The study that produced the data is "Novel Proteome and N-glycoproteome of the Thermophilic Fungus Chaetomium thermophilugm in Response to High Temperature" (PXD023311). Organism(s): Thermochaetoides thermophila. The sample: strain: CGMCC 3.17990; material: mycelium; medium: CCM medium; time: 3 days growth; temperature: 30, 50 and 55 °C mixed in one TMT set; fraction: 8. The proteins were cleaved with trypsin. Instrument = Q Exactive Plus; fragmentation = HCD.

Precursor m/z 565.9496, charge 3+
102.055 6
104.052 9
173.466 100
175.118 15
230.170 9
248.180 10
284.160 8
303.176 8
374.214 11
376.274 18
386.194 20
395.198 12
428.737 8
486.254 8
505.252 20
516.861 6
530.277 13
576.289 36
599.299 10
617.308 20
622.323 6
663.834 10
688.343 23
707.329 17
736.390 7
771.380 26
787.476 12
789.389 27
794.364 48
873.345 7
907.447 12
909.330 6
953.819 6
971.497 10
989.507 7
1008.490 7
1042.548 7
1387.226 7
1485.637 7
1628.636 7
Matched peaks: y1+ (175.118), y3+ (303.176), y4+ (374.214), y5+ (505.252), y6+ (576.289), y7+ (707.329), y8+ (794.364), y9+ (907.447), y10+ (1008.490), b4+ (530.277), b5+ (617.308), b6+ (688.343), b7+ (789.389), b9+ (989.507), b5-H2O+ (599.299), b7-H2O+ (771.380), b9-H2O+ (971.497), imm. M (104.052), whole tag (230.170)
Leading candidate: [TMT6plex]-DGAGSATLSMAMAGAR
Probability: 0.99
Formula: C65[13C]4H119N20[15N]O24S2 | Explained intensity: 54% | Bonds covered: 11 of 15 | Protein: Malate dehydrogenase (CTHT_0032190, G0S4Z3) | Protein positions: 235-250 | Residues whose order the peaks leave open: D1-G4, G14-A15